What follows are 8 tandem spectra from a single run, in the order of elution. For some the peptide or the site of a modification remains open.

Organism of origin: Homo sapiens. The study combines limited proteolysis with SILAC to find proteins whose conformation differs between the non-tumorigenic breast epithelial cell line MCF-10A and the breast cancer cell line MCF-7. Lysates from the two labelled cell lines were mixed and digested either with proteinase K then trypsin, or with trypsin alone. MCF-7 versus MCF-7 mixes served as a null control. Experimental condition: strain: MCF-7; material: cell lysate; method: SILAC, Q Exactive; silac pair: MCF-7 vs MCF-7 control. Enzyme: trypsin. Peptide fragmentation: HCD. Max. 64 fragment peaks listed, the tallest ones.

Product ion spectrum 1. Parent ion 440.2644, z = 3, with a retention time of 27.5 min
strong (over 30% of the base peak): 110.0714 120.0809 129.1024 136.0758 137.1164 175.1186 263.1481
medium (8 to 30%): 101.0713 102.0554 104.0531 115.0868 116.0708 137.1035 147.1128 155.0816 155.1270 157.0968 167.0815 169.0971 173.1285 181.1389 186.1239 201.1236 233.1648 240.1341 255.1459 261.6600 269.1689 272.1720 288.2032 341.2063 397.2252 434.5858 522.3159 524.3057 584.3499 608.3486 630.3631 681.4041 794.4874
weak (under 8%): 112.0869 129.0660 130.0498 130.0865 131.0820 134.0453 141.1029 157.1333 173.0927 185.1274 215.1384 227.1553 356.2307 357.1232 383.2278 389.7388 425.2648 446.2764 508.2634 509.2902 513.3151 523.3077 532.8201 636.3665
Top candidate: RPRDLPAIQPR
Match confidence: 0.99
Peak identities:
ion	m/z
immonium Q	101.0713
immonium R-NH3	112.0869
y1	175.1186
y2-NH3	255.1459
b4(2+)	263.1481
y2	272.1720
y6(2+)	341.2063
parent-NH3(3+)	434.5858
b4-NH3	508.2634
y4	513.3151
b9(2+)	524.3057
y5	584.3499
y6	681.4041
y7	794.4874

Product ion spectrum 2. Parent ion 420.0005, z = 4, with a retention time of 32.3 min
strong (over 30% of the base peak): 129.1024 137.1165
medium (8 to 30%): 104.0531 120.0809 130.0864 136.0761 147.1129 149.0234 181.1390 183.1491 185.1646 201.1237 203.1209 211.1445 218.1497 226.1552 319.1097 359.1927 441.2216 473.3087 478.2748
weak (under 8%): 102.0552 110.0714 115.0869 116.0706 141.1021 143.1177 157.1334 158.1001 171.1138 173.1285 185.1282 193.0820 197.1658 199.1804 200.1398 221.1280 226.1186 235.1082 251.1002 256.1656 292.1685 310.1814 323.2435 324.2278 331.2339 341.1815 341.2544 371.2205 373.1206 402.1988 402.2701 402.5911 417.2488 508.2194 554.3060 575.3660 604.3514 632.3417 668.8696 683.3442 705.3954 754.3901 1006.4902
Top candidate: KVIPKDYKTMAALAK
Match confidence: 0.99
Peak identities:
ion	m/z
immonium M	104.0531
y1-H2O	129.1024
y1-NH3	130.0864
immonium Y	136.0761
y1	147.1129
y2-H2O	200.1398
y2-NH3	201.1237
b2-NH3	211.1445
y2	218.1497
int(AAL)	256.1656
b3-H2O	323.2435
b3-NH3	324.2278
y3	331.2339
int(PKD)	341.1815
b3	341.2544
y4	402.2701
y8(2+)	417.2488
y5	473.3087
y6	604.3514
int(PKDYK)	632.3417
y12(2+)	668.8696
y7	705.3954

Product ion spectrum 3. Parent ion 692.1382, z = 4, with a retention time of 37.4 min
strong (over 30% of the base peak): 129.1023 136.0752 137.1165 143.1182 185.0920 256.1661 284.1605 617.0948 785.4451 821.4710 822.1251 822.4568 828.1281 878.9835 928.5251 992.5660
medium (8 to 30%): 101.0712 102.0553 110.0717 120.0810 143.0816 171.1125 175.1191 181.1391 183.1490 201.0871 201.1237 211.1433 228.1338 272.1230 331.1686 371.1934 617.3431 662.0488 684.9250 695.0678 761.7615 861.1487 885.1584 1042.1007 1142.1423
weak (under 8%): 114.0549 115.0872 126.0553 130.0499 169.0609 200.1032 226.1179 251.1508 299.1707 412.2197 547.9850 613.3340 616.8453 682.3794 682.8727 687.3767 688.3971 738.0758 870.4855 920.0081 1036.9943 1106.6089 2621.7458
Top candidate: (+42.01)-AAVQAAEVKVDGSEPKLSKNELKRR
Match confidence: 0.99
Peak identities:
ion	m/z
immonium Q	101.0712
immonium E	102.0553
b1	114.0549
int(AA-CO)	115.0872
int(AA)	143.0816
int(AV-CO)	143.1182
int(AV)	171.1125
y1	175.1191
b2	185.0920
int(QA)	200.1032
int(AE)	201.0871
int(LS)	201.1237
int(VQ)	228.1338
a3	256.1661
int(AAE)	272.1230
b3	284.1605
int(AVQ)	299.1707
int(AAEV)	371.1934
b4	412.2197
y14(3+)	547.9850
y17(3+)	662.0488
y11(2+)	684.9250
y18(3+)	695.0678
y19(3+)	738.0758
y20(3+)	761.7615
y21(3+)	785.4451
y14(2+)	821.4710
y22(3+)	828.1281
y23(3+)	861.1487
y15(2+)	878.9835
y16-NH3(2+)	920.0081
y16(2+)	928.5251
y17(2+)	992.5660
y18(2+)	1042.1007
y19(2+)	1106.6089
y20(2+)	1142.1423

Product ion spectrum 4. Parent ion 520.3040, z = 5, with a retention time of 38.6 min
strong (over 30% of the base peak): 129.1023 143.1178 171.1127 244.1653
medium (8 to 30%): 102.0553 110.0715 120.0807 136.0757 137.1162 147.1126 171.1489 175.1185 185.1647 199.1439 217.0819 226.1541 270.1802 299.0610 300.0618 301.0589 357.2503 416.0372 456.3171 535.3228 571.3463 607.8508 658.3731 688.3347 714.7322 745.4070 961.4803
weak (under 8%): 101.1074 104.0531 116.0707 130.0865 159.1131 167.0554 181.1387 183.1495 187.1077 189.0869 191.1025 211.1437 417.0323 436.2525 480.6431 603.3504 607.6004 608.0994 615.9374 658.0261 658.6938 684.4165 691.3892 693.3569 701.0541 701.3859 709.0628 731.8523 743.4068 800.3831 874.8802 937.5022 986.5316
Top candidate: AVVVKKIETRDGKLVSESSDVLPK
Match confidence: 0.90
Peak identities:
ion	m/z
immonium K	101.1074
immonium E	102.0553
y1-H2O	129.1023
y1-NH3	130.0865
a2	143.1178
y1	147.1126
int(VS-CO)	159.1131
b2	171.1127
int(VV-CO)	171.1489
int(LP-CO)	183.1495
int(VS)	187.1077
int(SE-CO)	189.0869
int(VV)	199.1439
int(LP)	211.1437
int(SE)	217.0819
y2-H2O	226.1541
y2	244.1653
b3	270.1802
y3	357.2503
y4	456.3171
y5	571.3463
y6	658.3731
y19(3+)	701.0541
y19(3+) M+1	701.3859
b20(3+)	714.7322
y7	745.4070
y9	961.4803

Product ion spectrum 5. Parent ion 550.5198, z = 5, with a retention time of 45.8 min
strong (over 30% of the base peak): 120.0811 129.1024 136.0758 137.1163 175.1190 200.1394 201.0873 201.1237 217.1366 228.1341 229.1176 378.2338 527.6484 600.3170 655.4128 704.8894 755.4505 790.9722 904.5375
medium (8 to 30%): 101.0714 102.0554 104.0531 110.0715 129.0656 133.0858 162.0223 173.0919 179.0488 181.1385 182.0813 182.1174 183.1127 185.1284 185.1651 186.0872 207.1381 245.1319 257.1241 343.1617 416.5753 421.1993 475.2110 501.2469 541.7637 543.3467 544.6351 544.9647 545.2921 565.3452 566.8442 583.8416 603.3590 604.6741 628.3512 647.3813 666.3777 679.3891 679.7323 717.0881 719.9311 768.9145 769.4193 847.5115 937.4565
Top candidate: MIAGQVLDINLAAEPKVNRGKAGVKR
Match confidence: 0.90
Peak identities:
ion	m/z
immonium Q	101.0714
immonium E	102.0554
immonium M	104.0531
y1	175.1190
a2	217.1366
int(AGV)	228.1341
b2	245.1319
int(AGQ)	257.1241
int(DIN)	343.1617
b5	501.2469
y15(3+)	527.6484
y16(3+)	565.3452
b6	600.3170
y17(3+)	603.3590
y12(2+)	655.4128
y19(3+)	679.3891
y20(3+)	717.0881
y13(2+)	719.9311
y14(2+)	755.4505
y15(2+)	790.9722
y16(2+)	847.5115
y17(2+)	904.5375

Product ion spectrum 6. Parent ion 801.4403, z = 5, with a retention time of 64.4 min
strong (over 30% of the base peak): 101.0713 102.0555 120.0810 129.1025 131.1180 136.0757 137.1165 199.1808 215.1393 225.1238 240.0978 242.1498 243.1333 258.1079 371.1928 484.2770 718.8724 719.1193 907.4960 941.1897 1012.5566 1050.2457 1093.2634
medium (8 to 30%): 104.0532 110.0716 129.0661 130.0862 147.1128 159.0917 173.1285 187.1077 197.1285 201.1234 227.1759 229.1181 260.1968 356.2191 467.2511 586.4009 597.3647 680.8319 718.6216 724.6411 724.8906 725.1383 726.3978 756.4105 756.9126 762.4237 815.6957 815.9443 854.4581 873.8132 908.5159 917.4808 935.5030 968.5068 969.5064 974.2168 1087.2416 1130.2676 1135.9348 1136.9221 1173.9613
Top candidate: IQEIIEQLDVTTSEYEKEKLNERLAKLSDGVAVLK with an M+1 precursor
Match confidence: 0.90
Peak identities:
ion	m/z
immonium Q	101.0713
immonium E	102.0555
y1-H2O	129.1025
y1-NH3	130.0862
immonium Y	136.0757
y1	147.1128
b2-NH3	225.1238
b2	242.1498
y2	260.1968
int(EII)	356.2191
b3	371.1928
b4-NH3	467.2511
b4	484.2770
y6	586.4009
b5	597.3647
b6	726.3978
b7	854.4581
y23(3+)	873.8132
y24(3+)	907.4960
y25(3+)	941.1897
y26(3+)	974.2168
y27(3+)	1012.5566
y28(3+)	1050.2457
y30(3+)	1135.9348

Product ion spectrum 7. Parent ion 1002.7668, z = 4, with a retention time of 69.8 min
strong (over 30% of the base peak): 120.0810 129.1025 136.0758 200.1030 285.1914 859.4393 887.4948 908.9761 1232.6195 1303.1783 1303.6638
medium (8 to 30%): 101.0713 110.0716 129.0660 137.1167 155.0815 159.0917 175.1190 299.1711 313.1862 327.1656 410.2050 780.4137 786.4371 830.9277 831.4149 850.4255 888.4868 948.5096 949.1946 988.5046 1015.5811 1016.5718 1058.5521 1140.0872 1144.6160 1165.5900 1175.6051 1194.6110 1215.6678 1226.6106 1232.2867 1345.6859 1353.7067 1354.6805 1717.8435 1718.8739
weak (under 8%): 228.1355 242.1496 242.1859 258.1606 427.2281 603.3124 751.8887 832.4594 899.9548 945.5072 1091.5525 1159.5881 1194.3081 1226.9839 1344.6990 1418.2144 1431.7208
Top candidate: AGALNSN(+0.98)DAFVLKTPSAAYLWVGTGASEAEKTGAQELLR
Match confidence: 0.75
Competing matches: AGALNSNDAFVLKTPSAAYLWVGTGASEAEKTGAQELLR with an M+1 precursor 0.15; AGALN(+0.98)SNDAFVLKTPSAAYLWVGTGASEAEKTGAQELLR 0.05
Peak identities for the first candidate:
ion	m/z
a2	101.0713
immonium F	120.0810
b2	129.0660
immonium Y	136.0758
immonium W	159.0917
y1	175.1190
b3	200.1030
int(LN)	228.1355
int(GAL)	242.1496
int(LK)	242.1859
a4	285.1914
int(ALN)	299.1711
b4	313.1862
int(PSAA)	327.1656
b5-NH3	410.2050
b5	427.2281
int(PSAAYL)	603.3124
y14(2+)	751.8887
y15(2+)	780.4137
y7	786.4371
y16(2+)	830.9277
y17-H2O(2+)	850.4255
y17(2+)	859.4393
y8	887.4948
y18-H2O(2+)	899.9548
y18(2+)	908.9761
y27(3+)	945.5072
y9	1015.5811
y20(2+)	1058.5521
y21(2+)	1140.0872
y10	1144.6160
y33(3+)	1165.5900
y22(2+)	1175.6051
y34(3+)	1194.6110
y11	1215.6678
y35(3+)	1232.6195
y25(2+)	1303.1783
y12	1344.6990
y26(2+)	1353.7067
y13	1431.7208
y17	1717.8435

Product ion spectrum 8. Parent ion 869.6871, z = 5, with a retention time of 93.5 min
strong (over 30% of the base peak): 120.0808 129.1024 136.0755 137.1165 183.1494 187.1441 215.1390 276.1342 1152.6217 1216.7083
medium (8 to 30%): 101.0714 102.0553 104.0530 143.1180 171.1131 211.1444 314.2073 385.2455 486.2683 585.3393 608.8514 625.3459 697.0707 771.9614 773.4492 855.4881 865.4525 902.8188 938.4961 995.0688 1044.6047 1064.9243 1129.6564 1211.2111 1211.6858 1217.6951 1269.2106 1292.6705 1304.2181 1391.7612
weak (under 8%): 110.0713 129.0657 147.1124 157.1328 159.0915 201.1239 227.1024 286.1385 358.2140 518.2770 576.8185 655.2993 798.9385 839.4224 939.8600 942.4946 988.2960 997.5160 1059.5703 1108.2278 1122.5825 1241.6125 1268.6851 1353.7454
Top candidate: TIVAINKDPEAPIFQVADYGIVADLFKVVPEMTEILKKK with an M+1 precursor
Match confidence: 0.90
Peak identities:
ion	m/z
immonium Q	101.0714
immonium E	102.0553
immonium M	104.0530
immonium F	120.0808
y1-H2O	129.1024
immonium Y	136.0755
int(VA-CO)	143.1180
y1	147.1124
int(VA)	171.1131
int(PI-CO)	183.1494
a2	187.1441
int(PI)	211.1444
b2	215.1390
int(PE)	227.1024
int(FQ)	276.1342
int(VAD)	286.1385
b3	314.2073
int(PIF)	358.2140
b4	385.2455
int(PIFQ)	486.2683
b11(2+)	576.8185
int(PIFQV)	585.3393
y10(2+)	608.8514
b12(2+)	625.3459
y13(2+)	771.9614
b8	855.4881
y17(2+)	995.0688
y18(2+)	1044.6047
y20(2+)	1129.6564
b11	1152.6217
y21(2+)	1211.2111
y10	1216.7083
y22(2+)	1268.6851
y23(2+)	1304.2181
y24(2+)	1353.7454